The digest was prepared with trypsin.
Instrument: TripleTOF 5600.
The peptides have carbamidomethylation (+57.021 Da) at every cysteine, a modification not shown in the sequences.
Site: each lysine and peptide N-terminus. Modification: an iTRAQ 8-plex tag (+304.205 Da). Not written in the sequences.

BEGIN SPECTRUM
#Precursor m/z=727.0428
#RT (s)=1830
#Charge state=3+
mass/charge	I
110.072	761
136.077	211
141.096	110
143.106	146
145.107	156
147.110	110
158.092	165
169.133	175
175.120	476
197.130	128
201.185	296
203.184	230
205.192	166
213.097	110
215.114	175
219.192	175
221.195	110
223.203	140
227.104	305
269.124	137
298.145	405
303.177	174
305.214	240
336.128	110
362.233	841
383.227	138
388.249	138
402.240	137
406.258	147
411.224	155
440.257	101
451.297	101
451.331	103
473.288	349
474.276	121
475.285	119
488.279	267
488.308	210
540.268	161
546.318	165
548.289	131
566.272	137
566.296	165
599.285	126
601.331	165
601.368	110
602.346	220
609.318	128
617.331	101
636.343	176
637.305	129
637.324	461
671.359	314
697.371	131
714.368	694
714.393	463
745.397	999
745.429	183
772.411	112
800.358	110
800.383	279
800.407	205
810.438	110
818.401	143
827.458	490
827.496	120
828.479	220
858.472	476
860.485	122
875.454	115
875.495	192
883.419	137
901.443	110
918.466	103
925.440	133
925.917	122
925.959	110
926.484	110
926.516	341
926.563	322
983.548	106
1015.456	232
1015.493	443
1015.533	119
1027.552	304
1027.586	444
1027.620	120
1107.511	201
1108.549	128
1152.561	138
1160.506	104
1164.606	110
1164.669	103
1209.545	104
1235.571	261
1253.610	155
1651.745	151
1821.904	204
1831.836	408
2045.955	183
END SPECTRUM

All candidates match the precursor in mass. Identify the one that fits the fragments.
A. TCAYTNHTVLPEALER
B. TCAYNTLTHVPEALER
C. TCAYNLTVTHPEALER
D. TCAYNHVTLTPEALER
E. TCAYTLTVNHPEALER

It's A: TCAYTNHTVLPEALER. b and y ions matched to peaks: 15 for A, 9 for B, 8 for C, 8 for D and 9 for E.

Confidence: 0.99
Identified fragments: {"110.072": "imm. H", "136.077": "imm. Y", "158.092": "y1-17", "175.120": "y1", "305.214": "whole tag", "406.258": "b1", "411.224": "internal LPEA", "488.279": "y4", "540.268": "internal PEALE", "548.289": "b2-18", "566.296": "b2", "617.331": "y5", "637.324": "b3", "714.368": "y6", "800.383": "b4", "810.438": "y7-17", "827.458": "y7", "883.419": "b5-18", "901.443": "b5", "926.516": "y8", "1015.493": "b6", "1027.586": "y9", "1152.561": "b7", "1235.571": "b8-18", "1253.610": "b8"}